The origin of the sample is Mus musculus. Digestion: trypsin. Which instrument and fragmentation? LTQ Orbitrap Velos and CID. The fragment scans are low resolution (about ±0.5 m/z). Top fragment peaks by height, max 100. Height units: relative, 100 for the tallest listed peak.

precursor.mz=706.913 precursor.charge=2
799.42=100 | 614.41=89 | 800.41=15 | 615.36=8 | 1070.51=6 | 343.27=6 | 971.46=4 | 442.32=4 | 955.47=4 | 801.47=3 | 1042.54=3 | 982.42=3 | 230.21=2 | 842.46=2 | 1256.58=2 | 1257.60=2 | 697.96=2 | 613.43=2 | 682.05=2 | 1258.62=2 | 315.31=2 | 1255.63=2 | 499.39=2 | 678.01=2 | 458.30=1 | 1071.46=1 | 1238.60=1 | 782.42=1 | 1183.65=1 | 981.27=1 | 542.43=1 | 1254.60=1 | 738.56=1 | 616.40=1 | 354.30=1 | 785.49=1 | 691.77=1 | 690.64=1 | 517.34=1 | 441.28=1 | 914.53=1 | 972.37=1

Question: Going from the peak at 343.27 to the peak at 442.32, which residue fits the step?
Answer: The match is valine (V): gap 99.05, residue mass 99.07.

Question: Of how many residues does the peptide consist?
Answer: It has 11 residues.

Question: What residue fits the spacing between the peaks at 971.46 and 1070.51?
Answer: With a residue mass of 99.07, valine (V) matches the gap of 99.05.

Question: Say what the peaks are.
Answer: 799.42 -> y7, 614.41 -> b4, 800.41 -> y7 iso1, 615.36 -> b4 iso1, 1070.51 -> y10, 343.27 -> b1, 971.46 -> y9, 442.32 -> b2, 955.47 -> b7, 1042.54 -> b8, 842.46 -> b6, 697.96 -> prec-H2O++, 458.30 -> y4, 1071.46 -> y10 iso1, 972.37 -> y9 iso1

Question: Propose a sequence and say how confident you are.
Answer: [TMT6plex]-LVGDPMISPVR (confidence 99%)

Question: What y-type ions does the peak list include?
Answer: y4, y7, y9 and y10.

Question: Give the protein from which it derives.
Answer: D-aspartate oxidase (Ddo, Q922Z0), residues 190 to 200.

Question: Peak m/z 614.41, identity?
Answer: You are looking at b4 at m/z 614.41, which corresponds to the first 4 residues (LVGD), charge 1+.

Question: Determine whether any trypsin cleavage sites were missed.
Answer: None.